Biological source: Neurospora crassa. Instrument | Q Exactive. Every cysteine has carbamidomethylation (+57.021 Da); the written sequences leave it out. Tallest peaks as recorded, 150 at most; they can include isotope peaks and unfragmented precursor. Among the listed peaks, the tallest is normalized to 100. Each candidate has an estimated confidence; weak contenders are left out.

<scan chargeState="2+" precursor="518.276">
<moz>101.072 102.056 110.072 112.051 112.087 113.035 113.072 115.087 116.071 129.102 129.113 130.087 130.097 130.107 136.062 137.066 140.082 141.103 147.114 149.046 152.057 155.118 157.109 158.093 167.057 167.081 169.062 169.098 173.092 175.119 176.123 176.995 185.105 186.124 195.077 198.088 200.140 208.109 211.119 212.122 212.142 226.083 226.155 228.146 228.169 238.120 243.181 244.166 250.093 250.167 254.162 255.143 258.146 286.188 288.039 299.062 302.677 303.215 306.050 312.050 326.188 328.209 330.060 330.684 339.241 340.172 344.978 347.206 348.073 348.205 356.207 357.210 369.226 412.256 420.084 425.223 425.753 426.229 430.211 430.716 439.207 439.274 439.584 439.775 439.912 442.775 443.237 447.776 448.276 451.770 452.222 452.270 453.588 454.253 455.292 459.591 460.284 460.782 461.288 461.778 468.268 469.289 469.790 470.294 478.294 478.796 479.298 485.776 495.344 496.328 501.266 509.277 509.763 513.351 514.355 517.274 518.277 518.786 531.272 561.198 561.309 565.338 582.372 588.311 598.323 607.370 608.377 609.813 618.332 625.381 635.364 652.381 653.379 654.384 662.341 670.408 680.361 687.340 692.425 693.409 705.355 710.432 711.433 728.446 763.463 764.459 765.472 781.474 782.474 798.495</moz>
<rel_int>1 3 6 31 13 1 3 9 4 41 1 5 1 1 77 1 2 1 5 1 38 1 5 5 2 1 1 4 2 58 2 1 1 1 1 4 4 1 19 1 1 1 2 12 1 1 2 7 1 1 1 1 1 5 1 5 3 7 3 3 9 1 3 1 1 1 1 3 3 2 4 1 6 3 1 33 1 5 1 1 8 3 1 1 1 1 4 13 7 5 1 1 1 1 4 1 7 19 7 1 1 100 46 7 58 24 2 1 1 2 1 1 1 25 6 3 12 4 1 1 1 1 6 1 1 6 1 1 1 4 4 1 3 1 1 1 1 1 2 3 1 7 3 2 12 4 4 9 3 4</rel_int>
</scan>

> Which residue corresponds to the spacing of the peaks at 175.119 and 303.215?
A gap of 128.096 fits lysine (K), residue mass 128.095.

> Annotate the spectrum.
101.072  immonium Q
112.087  immonium R-NH3
129.113  immonium R
157.109  y1-H2O
158.093  y1-NH3
175.119  y1
176.123  y1+i
211.119  b2-NH3
212.122  b2-NH3+i
228.146  b2
286.188  y2-NH3
303.215  y2
328.209  a3
339.241  internal PIK
356.207  b3
357.210  b3+i
425.223  b4-H3PO4
426.229  b4-H3PO4+i
469.289  precursor-H3PO4^2
469.790  precursor-H3PO4^2+i
470.294  precursor-H3PO4^2+2i
495.344  y4-H2O
496.328  y4-NH3
509.277  precursor-H2O^2
509.763  precursor-NH3^2
513.351  y4
514.355  y4+i
518.277  precursor^2
518.786  precursor^2+i
582.372  y5-H3PO4
635.364  b6-H3PO4
662.341  y5-H2O
710.432  y6-H3PO4
711.433  y6-H3PO4+i
763.463  b7-H3PO4
764.459  b7-H3PO4+i
765.472  b7-H3PO4+2i

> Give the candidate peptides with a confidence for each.
ARQS(+79.97)PIKR
Match confidence: 99%